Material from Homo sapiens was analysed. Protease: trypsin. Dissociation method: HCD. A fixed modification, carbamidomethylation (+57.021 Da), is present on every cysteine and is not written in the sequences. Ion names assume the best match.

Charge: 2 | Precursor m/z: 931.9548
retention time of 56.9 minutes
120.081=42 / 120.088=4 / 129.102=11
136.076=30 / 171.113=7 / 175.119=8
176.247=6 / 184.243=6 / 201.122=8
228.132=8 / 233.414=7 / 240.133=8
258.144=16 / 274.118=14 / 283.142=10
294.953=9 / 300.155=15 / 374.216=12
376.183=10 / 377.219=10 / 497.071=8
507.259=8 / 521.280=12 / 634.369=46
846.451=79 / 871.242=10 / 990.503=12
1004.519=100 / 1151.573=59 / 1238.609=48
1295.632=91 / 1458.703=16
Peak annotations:
175.119,y1 +R
374.216,y4 +GAA
521.280,y5 +F
634.369,y6 +L
846.451,y8 +PD
1004.519,y10 +AS
1151.573,y11 +F
1238.609,y12 +S
1295.632,y13 +G
1458.703,y14 +Y
171.113,b2 +LG
258.144,b3 +S
240.133,b3-H2O
376.183,DLF internal
120.081,imm. F
136.076,imm. Y
Putative peptide: LGSFYGSFASPDLFGAAR (prob. 99%)
Modifications: none
Molecular formula: C87H123N21O25
Calculated mass: 1861.8999 Da
Bond coverage: 12 of 17
Protein's organism: Homo sapiens
Precursor neutral mass: 1861.895 Da